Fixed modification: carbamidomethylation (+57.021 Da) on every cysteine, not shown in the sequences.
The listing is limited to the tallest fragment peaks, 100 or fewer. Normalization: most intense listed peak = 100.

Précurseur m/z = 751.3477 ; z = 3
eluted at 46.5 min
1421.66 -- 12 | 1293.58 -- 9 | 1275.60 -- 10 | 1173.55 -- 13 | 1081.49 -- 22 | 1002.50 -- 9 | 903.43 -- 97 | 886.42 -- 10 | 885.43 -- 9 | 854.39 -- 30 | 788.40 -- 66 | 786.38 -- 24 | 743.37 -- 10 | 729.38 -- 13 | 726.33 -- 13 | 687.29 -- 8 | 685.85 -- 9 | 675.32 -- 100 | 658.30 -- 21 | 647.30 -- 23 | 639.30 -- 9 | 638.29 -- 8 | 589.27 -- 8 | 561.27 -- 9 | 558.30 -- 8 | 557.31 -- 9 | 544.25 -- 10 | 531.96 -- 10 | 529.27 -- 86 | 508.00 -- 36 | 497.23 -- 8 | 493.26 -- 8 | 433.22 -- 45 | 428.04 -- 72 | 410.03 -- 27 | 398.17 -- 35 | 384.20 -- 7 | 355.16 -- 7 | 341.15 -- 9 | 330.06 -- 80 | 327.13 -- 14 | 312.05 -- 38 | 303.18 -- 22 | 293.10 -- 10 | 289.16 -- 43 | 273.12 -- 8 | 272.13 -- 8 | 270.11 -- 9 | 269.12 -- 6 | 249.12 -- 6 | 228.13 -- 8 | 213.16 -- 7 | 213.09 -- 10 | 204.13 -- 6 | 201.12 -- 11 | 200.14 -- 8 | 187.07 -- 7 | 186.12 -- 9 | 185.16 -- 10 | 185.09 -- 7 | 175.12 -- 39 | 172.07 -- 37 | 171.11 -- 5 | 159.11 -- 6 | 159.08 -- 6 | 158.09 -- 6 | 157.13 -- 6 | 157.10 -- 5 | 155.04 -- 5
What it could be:
1. GNYPDNAVFTGNVDINQGNSR (high)
Modified residues: none
Formula: C94H142N30O35
Theoretical neutral mass: 2251.0254 Da
Error: -1.8 ppm
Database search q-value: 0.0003
Neutral mass: 2251.021 Da
Ions assigned: {"b2-NH3": 155.04, "y1-NH3": 158.09, "b2": 172.07, "y1": 175.12, "y5-H2O 2+": 272.13, "int TGN": 273.12, "int PDN": 327.13, "int PDNA": 398.17, "y4": 433.22, "int PDNAV": 497.23, "y5-NH3": 544.25, "y5": 561.27, "y6-NH3": 658.30, "y6": 675.32, "y7": 788.40, "y8": 903.43, "y9": 1002.50, "y11": 1173.55}

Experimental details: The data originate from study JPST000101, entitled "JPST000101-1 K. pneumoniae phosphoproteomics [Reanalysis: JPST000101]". organism=Klebsiella pneumoniae. Sample conditions: extract: phosphopeptide enrichment. Proteins were subjected to digestion with trypsin. Spectra from TripleTOF 5600.